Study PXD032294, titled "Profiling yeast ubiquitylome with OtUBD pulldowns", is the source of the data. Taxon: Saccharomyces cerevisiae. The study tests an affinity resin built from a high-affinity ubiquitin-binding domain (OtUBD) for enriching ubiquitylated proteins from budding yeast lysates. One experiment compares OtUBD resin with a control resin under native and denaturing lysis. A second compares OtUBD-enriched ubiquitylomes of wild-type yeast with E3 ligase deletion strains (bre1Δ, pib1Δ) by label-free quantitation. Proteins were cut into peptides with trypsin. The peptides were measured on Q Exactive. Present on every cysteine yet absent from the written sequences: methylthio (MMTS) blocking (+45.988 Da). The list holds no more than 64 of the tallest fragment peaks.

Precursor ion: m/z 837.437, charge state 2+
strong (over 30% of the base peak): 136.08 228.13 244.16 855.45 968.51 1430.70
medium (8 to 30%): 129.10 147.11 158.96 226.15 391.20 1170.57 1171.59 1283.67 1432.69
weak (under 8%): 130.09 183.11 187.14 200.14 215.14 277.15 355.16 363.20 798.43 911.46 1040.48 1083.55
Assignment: GGLYLSDIGPWRDPK (confidence 99%)
Calculated monoisotopic mass: 1672.8573 Da; Share of listed intensity explained: 78%; Protein: SEC14 cytosolic factor (SEC14, P24280); Protein positions: 275-289; Protein's organism: Saccharomyces cerevisiae; Neutral mass: 1672.859 Da; Order taken from the database: G1-L3, D7-I8, P10-D13
Annotation: 147.11 is y(1) | 244.16 is y(2) | 798.43 is y(6) | 855.45 is y(7) | 1083.55 is y(9) | 1170.57 is y(10) | 1283.67 is y(11) | 228.13 is b(3) | 391.20 is b(4) | 1430.70 is b(13) | 129.10 is y(1)-H2O | 130.09 is y(1)-NH3 | 226.15 is y(2)-H2O | 200.14 is a(3) | 363.20 is a(4) | 277.15 is int(LY) | 136.08 is immonium Y